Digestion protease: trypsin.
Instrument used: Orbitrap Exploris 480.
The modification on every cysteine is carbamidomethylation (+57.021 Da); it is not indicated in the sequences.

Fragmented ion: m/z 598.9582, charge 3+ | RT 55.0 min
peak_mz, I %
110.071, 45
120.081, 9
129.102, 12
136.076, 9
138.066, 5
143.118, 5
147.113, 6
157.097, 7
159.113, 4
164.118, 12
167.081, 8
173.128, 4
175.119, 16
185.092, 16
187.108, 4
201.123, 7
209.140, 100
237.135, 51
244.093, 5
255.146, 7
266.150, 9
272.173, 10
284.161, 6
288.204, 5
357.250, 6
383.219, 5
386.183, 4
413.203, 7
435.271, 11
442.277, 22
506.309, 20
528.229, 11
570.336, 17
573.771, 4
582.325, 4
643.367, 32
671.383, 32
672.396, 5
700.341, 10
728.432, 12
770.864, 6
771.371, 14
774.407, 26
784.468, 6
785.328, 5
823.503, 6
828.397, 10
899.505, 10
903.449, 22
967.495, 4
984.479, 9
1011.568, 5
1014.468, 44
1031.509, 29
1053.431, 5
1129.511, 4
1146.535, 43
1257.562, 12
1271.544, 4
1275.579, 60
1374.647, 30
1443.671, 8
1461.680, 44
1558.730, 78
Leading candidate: HVPSVEDQEMHAFLR
How sure: 99%
Calculated monoisotopic mass: 1793.8519 Da
Mass error: +0.5 ppm
Share of listed intensity explained: 70%
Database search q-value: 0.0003
Fragment ions: 175.119 y(1) +R; 288.204 y(2) +L; 435.271 y(3) +F; 506.309 y(4) +A; 643.367 y(5) +H; 774.407 y(6) +M; 903.449 y(7) +E; 1031.509 y(8) +Q; 1146.535 y(9) +D; 573.771 y(9)++; 1275.579 y(10) +E; 1374.647 y(11) +V; 1461.680 y(12) +S; 1558.730 y(13) +P; 237.135 b(2) +HV; 1129.511 y(9)-NH3; 1257.562 y(10)-H2O; 1443.671 y(12)-H2O; 770.864 y(13)-H2O++; 1271.544 b(11)-H2O; 209.140 a(2); 157.097 internal PS-CO; 159.113 internal SV-CO; 167.081 internal PS-H2O; 185.092 internal PS; 187.108 internal SV; 244.093 internal DQ; 266.150 internal VPS-H2O; 284.161 internal VPS; 413.203 internal PSVE; 528.229 internal PSVED; 110.071 imm H; 120.081 imm F